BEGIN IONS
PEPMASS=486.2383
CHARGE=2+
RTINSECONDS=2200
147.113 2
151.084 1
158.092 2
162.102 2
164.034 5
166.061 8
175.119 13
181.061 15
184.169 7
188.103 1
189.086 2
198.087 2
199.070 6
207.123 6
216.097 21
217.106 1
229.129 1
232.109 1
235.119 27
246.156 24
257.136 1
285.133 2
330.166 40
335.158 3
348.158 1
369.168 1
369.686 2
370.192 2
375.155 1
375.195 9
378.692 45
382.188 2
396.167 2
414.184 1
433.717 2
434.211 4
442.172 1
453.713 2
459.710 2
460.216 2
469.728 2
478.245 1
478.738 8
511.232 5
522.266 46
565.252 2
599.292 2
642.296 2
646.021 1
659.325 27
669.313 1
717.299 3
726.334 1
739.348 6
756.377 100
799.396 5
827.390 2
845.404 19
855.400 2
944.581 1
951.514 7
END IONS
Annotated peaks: 175.119 y1 +R | 246.156 y2 +A | 375.195 y3 +E | 522.266 y4 +F | 659.325 y5 +H | 330.166 y5^2+ | 756.377 y6 +P | 378.692 y6^2+ | 216.097 b2 +SQ | 158.092 y1-NH3 | 229.129 y2-NH3 | 642.296 y5-NH3 | 739.348 y6-NH3 | 369.686 y6-H2O^2+ | 433.717 y7-H2O^2+ | 434.211 y7-NH3^2+ | 198.087 b2-H2O | 199.070 b2-NH3 | 188.103 a2 | 207.123 int PH-CO | 235.119 int PH | 285.133 int HF | 382.188 int PHF | 511.232 int PHFE
Candidate peptides:
- SQPHFEAR | 0.99
PTMs: none
Intensity explained: 76%
Bonds covered: 6 of 7
Precursor neutral mass: 970.462 Da
Order not shown by the fragments: S1-Q2

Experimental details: Sample details: organism: Methanomassiliicoccus luminyensis; strain: DSM 25720; material: cells; extract: whole cell extract; time: 10 days growth. The peptides result from digestion with trypsin. MS2 spectra: HCD, acquired on Q Exactive.